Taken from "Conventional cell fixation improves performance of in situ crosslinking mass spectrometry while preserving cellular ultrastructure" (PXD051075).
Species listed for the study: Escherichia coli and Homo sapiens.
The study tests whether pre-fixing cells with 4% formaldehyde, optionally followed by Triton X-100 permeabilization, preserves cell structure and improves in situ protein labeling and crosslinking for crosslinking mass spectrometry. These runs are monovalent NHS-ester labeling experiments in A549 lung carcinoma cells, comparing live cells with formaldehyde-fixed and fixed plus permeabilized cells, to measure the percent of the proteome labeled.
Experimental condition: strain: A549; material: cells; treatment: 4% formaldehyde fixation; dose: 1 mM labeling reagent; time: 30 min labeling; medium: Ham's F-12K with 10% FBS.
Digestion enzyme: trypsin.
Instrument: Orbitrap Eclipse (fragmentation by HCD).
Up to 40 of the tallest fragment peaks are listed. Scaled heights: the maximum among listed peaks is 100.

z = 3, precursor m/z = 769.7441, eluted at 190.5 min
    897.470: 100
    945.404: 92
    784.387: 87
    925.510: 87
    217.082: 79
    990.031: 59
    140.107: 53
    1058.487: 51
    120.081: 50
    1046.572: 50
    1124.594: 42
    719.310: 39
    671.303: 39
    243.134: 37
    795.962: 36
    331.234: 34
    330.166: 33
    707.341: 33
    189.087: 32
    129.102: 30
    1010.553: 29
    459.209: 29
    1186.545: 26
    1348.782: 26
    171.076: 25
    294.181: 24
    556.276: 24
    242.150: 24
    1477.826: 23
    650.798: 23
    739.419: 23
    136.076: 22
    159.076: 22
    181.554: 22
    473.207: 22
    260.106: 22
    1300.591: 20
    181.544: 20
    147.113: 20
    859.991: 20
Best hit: TDLEMQIEGLKEELAYLK[Propionyl]K, 35%
Identified fragments: 147.113 [y1], 331.234 [y2], 217.082 [b2], 330.166 [b3], 459.209 [b4], 129.102 [y1-H2O], 189.087 [a2], 136.076 [imm Y]